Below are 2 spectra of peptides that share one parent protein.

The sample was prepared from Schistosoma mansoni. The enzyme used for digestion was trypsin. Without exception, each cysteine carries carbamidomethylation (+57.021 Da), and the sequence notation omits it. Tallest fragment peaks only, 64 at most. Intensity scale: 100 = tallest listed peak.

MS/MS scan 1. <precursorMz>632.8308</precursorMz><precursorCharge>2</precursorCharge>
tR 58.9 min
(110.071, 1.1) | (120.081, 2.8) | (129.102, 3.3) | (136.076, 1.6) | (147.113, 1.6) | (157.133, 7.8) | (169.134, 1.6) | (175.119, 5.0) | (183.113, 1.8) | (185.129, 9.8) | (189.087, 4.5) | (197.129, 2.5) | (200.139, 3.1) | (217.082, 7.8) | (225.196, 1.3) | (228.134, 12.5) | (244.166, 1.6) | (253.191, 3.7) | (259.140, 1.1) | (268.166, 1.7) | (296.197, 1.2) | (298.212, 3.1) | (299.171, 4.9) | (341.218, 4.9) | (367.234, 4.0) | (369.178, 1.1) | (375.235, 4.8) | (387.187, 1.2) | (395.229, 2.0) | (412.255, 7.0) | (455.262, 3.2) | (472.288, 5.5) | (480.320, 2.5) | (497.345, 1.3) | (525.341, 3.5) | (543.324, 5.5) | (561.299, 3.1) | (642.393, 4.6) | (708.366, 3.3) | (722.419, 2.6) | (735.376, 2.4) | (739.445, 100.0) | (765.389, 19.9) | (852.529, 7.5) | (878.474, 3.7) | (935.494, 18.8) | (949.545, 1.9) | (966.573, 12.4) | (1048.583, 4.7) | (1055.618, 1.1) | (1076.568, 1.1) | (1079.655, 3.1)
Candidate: SELGLGFADSLR (very strong, 99%)
Fragment annotation: imm F at 120.081; y1 at 175.119; a2 at 189.087; b2 at 217.082; internal GLG at 228.134; internal LGLG at 341.218; b4-H2O at 369.178; y3 at 375.235; b4 at 387.187; y5 at 561.299; y6 at 708.366; y7 at 765.389; y8 at 878.474; y9 at 935.494; y10 at 1048.583
Probably mixed in: ALLNLPVAPVTR (2+, m/z 632.39): b2 at 185.129; b3 at 298.212; b4 at 412.255; y4 at 472.288; b5 at 525.341; y5 at 543.324; y6 at 642.393; y7 at 739.445; y8 at 852.529; y9 at 966.573; y10 at 1079.655

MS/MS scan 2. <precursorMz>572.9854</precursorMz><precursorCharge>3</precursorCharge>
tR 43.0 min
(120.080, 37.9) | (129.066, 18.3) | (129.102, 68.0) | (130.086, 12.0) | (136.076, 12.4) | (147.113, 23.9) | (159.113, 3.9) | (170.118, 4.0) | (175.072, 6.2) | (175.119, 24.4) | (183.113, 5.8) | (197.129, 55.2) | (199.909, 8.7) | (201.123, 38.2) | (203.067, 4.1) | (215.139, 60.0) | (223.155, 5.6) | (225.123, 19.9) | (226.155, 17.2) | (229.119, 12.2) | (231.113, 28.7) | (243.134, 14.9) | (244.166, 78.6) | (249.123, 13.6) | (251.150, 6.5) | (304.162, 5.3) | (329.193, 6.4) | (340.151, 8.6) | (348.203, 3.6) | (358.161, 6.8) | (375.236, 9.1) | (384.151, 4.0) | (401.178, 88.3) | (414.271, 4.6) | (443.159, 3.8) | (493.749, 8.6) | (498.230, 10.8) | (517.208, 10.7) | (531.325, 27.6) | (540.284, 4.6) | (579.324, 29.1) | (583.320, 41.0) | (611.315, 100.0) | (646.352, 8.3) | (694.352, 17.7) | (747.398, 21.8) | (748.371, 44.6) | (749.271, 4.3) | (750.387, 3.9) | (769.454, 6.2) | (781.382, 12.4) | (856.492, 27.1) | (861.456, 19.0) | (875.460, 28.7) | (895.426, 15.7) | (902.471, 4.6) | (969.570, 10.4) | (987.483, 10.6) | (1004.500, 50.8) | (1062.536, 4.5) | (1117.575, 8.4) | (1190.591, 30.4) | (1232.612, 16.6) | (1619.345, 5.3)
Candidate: REDPIHLSNQIGLPK (very strong, 99%)
Fragment annotation: y1-H2O at 129.102; y1-NH3 at 130.086; y1 at 147.113; y2-H2O at 226.155; y2 at 244.166; internal PIH at 348.203; b3-NH3 at 384.151; b3 at 401.178; y4 at 414.271; b4 at 498.230; a5 at 583.320; b5 at 611.315; b6 at 748.371; y7 at 769.454; y8 at 856.492; b7 at 861.456; y9 at 969.570; b9 at 1062.536; b10 at 1190.591
Probably mixed in: EIEIDIEQTDKVER (3+, m/z 572.96): y1 at 175.119; b2 at 243.134; y2 at 304.162; y4 at 531.325; y5 at 646.352; y6 at 747.398; y7 at 875.460; y8 at 1004.500; y10 at 1232.612

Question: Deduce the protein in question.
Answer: TIR domain-containing protein (A0A5K4F3K7).

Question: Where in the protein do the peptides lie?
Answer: REDPIHLSNQIGLPK (270-284), SELGLGFADSLR (368-379).

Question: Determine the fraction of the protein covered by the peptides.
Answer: 6% of the sequence (27 out of 420 residues).